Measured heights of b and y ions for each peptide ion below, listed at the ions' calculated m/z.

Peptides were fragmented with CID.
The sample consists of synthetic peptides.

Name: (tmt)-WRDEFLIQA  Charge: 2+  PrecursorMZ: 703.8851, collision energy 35
[
[218.114,3] [y2]
[331.198,3] [y3]
[408.714,5] [b4++]
[416.250,1] [b1]
[444.282,1] [y4]
[482.248,6] [b5++]
[538.790,24] [b6++]
[572.351,5] [b2]
[591.350,5] [y5]
[595.332,49] [b7++]
[659.361,100] [b8++]
[687.378,25] [b3]
[720.393,1] [y6]
[816.420,4] [b4]
[963.489,4] [b5]
[991.521,1] [y8]
[1076.573,15] [b6]
[1189.657,23] [b7]
]

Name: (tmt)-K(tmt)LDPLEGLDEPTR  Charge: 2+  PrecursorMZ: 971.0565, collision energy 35
[
[373.219,8] [y3]
[502.262,20] [y4]
[587.428,10] [b1]
[617.289,1] [y5]
[700.512,5] [b2]
[720.429,3] [b9++]
[784.950,2] [b10++]
[787.394,11] [y7]
[815.539,100] [b3]
[884.001,2] [b12++]
[916.437,1] [y8]
[1025.676,2] [b5]
[1126.574,78] [y10]
[1154.719,8] [b6]
[1241.601,2] [y11]
[1324.824,1] [b8]
[1354.685,3] [y12]
[1439.851,20] [b9]
[1568.894,4] [b10]
]

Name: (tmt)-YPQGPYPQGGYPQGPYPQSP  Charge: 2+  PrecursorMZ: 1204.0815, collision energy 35
[
[393.234,4] [b1]
[428.214,8] [y4]
[618.345,6] [b3]
[675.366,1] [b4]
[688.330,3] [y6]
[745.352,13] [y7]
[935.482,25] [b6]
[970.463,73] [y9]
[1133.526,5] [y10]
[1160.594,12] [b8]
[1217.615,2] [b9]
[1247.569,6] [y12]
[1274.637,6] [b10]
[1437.700,100] [b11]
[1472.680,13] [y14]
[1534.753,1] [b12]
[1662.811,23] [b13]
[1719.833,6] [b14]
[1789.818,4] [y17]
[1979.949,24] [b16]
]

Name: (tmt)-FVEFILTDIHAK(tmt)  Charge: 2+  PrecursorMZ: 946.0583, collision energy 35
[
[376.276,42] [y1]
[377.239,25] [b1]
[447.313,38] [y2]
[457.269,4] [y6++]
[476.307,15] [b2]
[513.811,2] [y7++]
[570.353,6] [y8++]
[584.372,31] [y3]
[605.350,48] [b3]
[643.887,6] [y9++]
[697.456,100] [y4]
[708.408,8] [y10++]
[722.906,5] [b10++]
[752.418,51] [b4]
[757.943,15] [y11++]
[758.424,41] [b11++]
[865.502,64] [b5]
[913.530,96] [y6]
[978.586,34] [b6]
[1026.615,46] [y7]
[1079.634,16] [b7]
[1139.699,25] [y8]
[1194.661,86] [b8]
[1286.767,33] [y9]
[1307.745,19] [b9]
[1415.810,19] [y10]
[1444.804,17] [b10]
[1514.878,17] [y11]
[1515.841,27] [b11]
]

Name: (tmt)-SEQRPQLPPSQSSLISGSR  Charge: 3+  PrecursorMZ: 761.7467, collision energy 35
[
[317.202,5] [b1]
[365.706,8] [b4++]
[406.204,5] [y4]
[446.245,17] [b2]
[478.262,9] [b6++]
[519.289,3] [y5]
[534.804,15] [b7++]
[559.794,5] [y11++]
[574.303,5] [b3]
[583.330,8] [b8++]
[608.320,30] [y12++]
[632.373,6] [y6]
[664.862,5] [y13++]
[675.372,8] [b10++]
[719.405,21] [y7]
[728.891,18] [y14++]
[730.405,35] [b4]
[739.402,100] [b11++]
[777.418,3] [y15++]
[782.918,5] [b12++]
[806.437,9] [y8]
[826.434,11] [b13++]
[827.457,8] [b5]
[855.468,3] [y16++]
[882.976,14] [b14++]
[919.498,20] [y17++]
[934.495,3] [y9]
[939.518,18] [b15++]
[955.516,3] [b6]
[983.034,6] [b16++]
[984.019,6] [y18++]
[1011.544,6] [b17++]
[1021.527,5] [y10]
[1055.061,17] [b18++]
[1068.600,11] [b7]
[1118.580,11] [y11]
[1165.653,3] [b8]
[1215.633,26] [y12]
[1328.717,2] [y13]
[1349.737,3] [b10]
[1553.828,5] [y15]
]

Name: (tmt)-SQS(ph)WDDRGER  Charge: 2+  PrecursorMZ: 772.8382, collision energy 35
[
[304.162,11] [y2]
[317.202,3] [b1]
[361.183,20] [y3]
[374.173,2] [y6++]
[445.261,16] [b2]
[467.212,4] [y7++]
[517.284,100] [y4]
[550.711,6] [y8++]
[592.750,6] [b7++]
[612.259,12] [b3]
[614.741,73] [y9++]
[621.261,11] [b8++]
[632.311,98] [y5]
[685.782,22] [b9++]
[747.338,26] [y6]
[913.365,83] [b5]
[933.417,20] [y7]
[1028.392,66] [b6]
[1100.416,9] [y8]
[1184.494,8] [b7]
[1228.474,2] [y9]
[1370.557,18] [b9]
]

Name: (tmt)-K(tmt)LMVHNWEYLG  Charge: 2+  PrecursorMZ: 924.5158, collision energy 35
[
[534.344,6] [b5++]
[587.428,5] [b1]
[591.365,17] [b6++]
[667.309,1] [y5]
[684.405,22] [b7++]
[700.512,4] [b2]
[748.926,74] [b8++]
[781.352,1] [y6]
[830.458,100] [b9++]
[831.553,16] [b3]
[887.000,42] [b10++]
[930.621,7] [b4]
[1017.479,1] [y8]
[1067.680,8] [b5]
[1181.723,5] [b6]
[1261.603,1] [y10]
]

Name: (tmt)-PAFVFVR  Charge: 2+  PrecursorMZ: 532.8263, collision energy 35
[
[175.119,33] [y1]
[274.187,3] [y2]
[327.223,1] [b1]
[398.260,33] [b2]
[421.256,8] [y3]
[520.324,12] [y4]
[545.328,30] [b3]
[644.397,80] [b4]
[667.393,17] [y5]
[738.430,13] [y6]
[791.465,100] [b5]
[890.534,54] [b6]
]

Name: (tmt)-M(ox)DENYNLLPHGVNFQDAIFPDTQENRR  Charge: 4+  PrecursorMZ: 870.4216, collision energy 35
[
[402.210,9] [y6++]
[492.233,1] [b2]
[508.249,2] [y8++]
[581.784,1] [y9++]
[621.275,3] [b3]
[673.844,16] [y11++]
[715.347,15] [y18+++]
[735.318,6] [b4]
[736.856,5] [b10++]
[747.698,33] [y19+++]
[765.366,2] [b11++]
[785.393,2] [y20+++]
[795.387,1] [y13++]
[803.412,3] [y6]
[814.901,2] [b12++]
[823.087,1] [y21+++]
[861.102,1] [y22+++]
[898.381,3] [b5]
[915.456,1] [y23+++]
[925.943,6] [y15++]
[953.470,1] [y24+++]
[975.477,4] [y16++]
[1003.988,21] [y17++]
[1012.424,11] [b6]
[1015.492,1] [y8]
[1034.827,1] [y26+++]
[1066.999,6] [b16++]
[1072.517,7] [y18++]
[1102.518,2] [b17++]
[1121.043,100] [y19++]
[1125.508,9] [b7]
[1177.585,6] [y20++]
[1232.594,1] [b19++]
[1234.127,1] [y21++]
[1238.592,19] [b8]
[1338.634,4] [b21++]
[1346.681,2] [y11]
]

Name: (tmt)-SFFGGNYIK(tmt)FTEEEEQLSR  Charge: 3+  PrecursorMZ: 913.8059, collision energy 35
[
[317.202,12] [b1]
[375.235,3] [y3]
[445.714,1] [y7++]
[464.271,20] [b2]
[503.294,27] [y4]
[611.339,19] [b3]
[632.336,29] [y5]
[634.294,4] [y10++]
[668.361,11] [b4]
[725.382,12] [b5]
[736.919,100] [b9++]
[761.379,30] [y6]
[810.453,51] [b10++]
[812.923,19] [y11++]
[839.425,47] [b6]
[860.977,51] [b11++]
[869.465,26] [y12++]
[890.421,34] [y7]
[925.498,36] [b12++]
[950.996,12] [y13++]
[990.019,52] [b13++]
[1002.488,33] [b7]
[1008.018,8] [y14++]
[1019.464,16] [y8]
[1036.529,14] [y15++]
[1054.541,63] [b14++]
[1065.039,46] [y16++]
[1115.572,26] [b8]
[1119.062,77] [b15++]
[1120.512,53] [y9]
[1138.573,50] [y17++]
[1183.091,48] [b16++]
[1212.108,44] [y18++]
[1239.633,19] [b17++]
[1267.580,46] [y10]
[1283.149,53] [b18++]
[1472.830,2] [b9]
[1624.838,10] [y11]
[1737.922,2] [y12]
[1900.985,1] [y13]
]

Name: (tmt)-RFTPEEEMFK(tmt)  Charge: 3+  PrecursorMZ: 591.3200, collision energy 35
[
[193.639,1] [b1++]
[262.176,3] [y2++]
[267.173,2] [b2++]
[317.697,3] [b3++]
[327.696,2] [y3++]
[366.224,3] [b4++]
[376.276,58] [y1]
[386.271,3] [b1]
[430.745,32] [b5++]
[456.739,4] [y5++]
[495.266,26] [b6++]
[523.344,76] [y2]
[533.340,4] [b2]
[559.788,100] [b7++]
[569.786,16] [y7++]
[620.310,4] [y8++]
[625.308,44] [b8++]
[634.387,8] [b3]
[654.385,42] [y3]
[693.844,1] [y9++]
[698.842,27] [b9++]
[731.440,3] [b4]
[783.427,26] [y4]
[860.483,6] [b5]
[912.470,14] [y5]
[989.525,6] [b6]
[1041.512,2] [y6]
[1118.568,8] [b7]
[1138.565,4] [y7]
[1239.613,3] [y8]
[1249.608,4] [b8]
]

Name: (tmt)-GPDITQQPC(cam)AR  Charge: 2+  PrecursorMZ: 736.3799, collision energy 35
[
[287.192,6] [b1]
[499.271,84] [b3]
[503.239,16] [y4]
[612.355,12] [b4]
[631.298,5] [y5]
[713.403,10] [b5]
[759.357,5] [y6]
[841.462,14] [b6]
[860.404,17] [y7]
[969.520,39] [b7]
[973.488,100] [y8]
[1088.515,2] [y9]
[1185.568,16] [y10]
[1226.604,2] [b9]
[1297.641,7] [b10]
]

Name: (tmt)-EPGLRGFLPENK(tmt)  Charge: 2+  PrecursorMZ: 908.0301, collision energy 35
[
[359.213,7] [b1]
[376.276,5] [y1]
[490.319,10] [y2]
[517.298,16] [y7++]
[651.890,2] [y9++]
[663.374,9] [b10++]
[716.414,22] [y4]
[720.396,10] [b11++]
[728.927,100] [y11++]
[782.472,4] [b5]
[829.498,16] [y5]
[976.567,1] [y6]
[986.562,3] [b7]
[1033.588,10] [y7]
[1099.646,12] [b8]
[1302.773,2] [y9]
[1325.741,8] [b10]
[1439.784,7] [b11]
[1456.847,11] [y11]
]